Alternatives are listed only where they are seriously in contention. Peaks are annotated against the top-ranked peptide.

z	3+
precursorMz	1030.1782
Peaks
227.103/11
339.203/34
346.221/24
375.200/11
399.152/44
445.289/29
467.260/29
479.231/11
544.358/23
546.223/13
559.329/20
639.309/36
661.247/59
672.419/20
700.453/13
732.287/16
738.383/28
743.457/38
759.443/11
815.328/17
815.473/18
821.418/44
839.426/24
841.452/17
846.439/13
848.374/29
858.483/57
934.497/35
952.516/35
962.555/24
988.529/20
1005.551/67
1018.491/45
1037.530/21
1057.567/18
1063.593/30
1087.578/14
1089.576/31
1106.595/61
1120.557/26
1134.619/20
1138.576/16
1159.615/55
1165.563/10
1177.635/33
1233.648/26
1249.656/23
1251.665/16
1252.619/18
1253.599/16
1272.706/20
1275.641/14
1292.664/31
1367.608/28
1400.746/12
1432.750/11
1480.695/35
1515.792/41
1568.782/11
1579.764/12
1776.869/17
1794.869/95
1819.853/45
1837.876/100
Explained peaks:
internal PE	227.10
internal PLQ	339.20
y2	346.22
internal PEGD	399.15
y3	445.29
internal PLQQ	467.26
y4	544.36
internal PEGDF	546.22
internal PLQQGD	639.31
internal PEGDFD	661.25
y5	672.42
y6	743.46
y7-NH3	841.45
y7	858.48
y8-NH3	988.53
y8	1005.55
b10	1037.53
y9-NH3	1089.58
y9	1106.60
b11-H2O	1120.56
b11	1138.58
y10	1177.64
b12-H2O	1233.65
b12	1251.67
y11-NH3	1275.64
y11	1292.66
y16-H2O	1819.85
y16	1837.88
Suggested sequence: DALPLQQGDVTLPEGDFDATFDAQVVK(carb)R - 40%
Neutral mass: 3087.513 Da

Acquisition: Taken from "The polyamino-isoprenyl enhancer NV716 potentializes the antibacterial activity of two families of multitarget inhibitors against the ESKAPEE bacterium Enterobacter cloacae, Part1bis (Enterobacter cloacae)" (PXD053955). Biological source: Enterobacter cloacae. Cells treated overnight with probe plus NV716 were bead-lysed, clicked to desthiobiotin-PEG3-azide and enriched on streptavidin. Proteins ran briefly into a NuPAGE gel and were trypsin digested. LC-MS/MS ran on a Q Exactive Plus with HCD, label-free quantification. Sample details: strain: ATCC 23355; material: cell lysate; extract: streptavidin enrichment of click-labelled proteins. The protease here was trypsin. Spectrometer: Q Exactive Plus. Where isotope peaks gave a fragment's charge, it was converted to its singly charged m/z.